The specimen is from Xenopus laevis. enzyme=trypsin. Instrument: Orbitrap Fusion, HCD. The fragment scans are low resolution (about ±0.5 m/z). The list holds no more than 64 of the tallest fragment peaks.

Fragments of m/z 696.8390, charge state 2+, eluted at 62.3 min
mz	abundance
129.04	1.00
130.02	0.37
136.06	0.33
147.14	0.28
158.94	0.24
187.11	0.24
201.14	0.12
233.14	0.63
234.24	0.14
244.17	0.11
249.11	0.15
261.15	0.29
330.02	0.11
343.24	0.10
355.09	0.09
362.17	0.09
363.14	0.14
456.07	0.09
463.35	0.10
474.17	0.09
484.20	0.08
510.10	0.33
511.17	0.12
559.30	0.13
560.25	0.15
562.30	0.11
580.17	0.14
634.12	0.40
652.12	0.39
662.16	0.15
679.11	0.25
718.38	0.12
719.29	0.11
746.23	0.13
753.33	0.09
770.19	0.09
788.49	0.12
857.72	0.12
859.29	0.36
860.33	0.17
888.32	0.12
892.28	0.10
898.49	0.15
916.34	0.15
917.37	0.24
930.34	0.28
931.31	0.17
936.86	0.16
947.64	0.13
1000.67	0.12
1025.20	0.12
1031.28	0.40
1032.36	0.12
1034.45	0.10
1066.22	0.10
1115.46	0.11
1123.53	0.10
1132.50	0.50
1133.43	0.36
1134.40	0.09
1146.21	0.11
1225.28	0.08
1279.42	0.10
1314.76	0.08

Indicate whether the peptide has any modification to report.
No, none to report.

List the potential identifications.
IFTTASFDSEFK
Confidence: 99%

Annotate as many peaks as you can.
147.14: y1, 510.10: y4, 859.29: y7, 930.34: y8, 1031.28: y9, 1132.50: y10, 1279.42: y11, 261.15: b2, 362.17: b3, 463.35: b4, 129.04: y1-18, 1115.46: y10-17, 233.14: a2, 511.17: y4+i, 860.33: y7+i, 931.31: y8+i, 1032.36: y9+i, 1133.43: y10+i

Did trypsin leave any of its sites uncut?
Zero missed sites.